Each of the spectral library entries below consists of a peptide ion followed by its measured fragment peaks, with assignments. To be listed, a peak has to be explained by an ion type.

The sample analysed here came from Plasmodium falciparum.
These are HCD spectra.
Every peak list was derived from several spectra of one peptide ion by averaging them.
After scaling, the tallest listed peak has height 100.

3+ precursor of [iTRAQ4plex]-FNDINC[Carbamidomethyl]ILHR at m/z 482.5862
110.071/27% imm H;
133.043/13% imm C(cam);
145.108/13% whole tag;
156.593/6% y2(2+);
157.108/2% y1-H2O;
158.092/7% y1-NH3;
175.119/45% y1;
223.156/4% int(LH-CO);
228.135/2% int(IN);
251.151/11% int(LH);
264.183/3% a1;
275.082/4% int(NC[Carbamidomethyl]);
292.179/8% b1;
294.168/3% y2-H2O;
295.152/10% y2-NH3;
312.178/20% y2;
388.166/2% int(INC[Carbamidomethyl]);
406.221/11% b2;
408.236/5% y3-NH3;
425.263/50% y3;
504.221/2% b3-NH3;
521.249/100% b3;
538.347/15% y4;
606.339/2% a4;
634.333/14% b4;
681.355/2% y5-NH3;
698.378/12% y5;
748.376/11% b5;
795.395/3% y6-NH3;
812.422/7% y6;
908.407/2% b6
Confidence in the match: 99%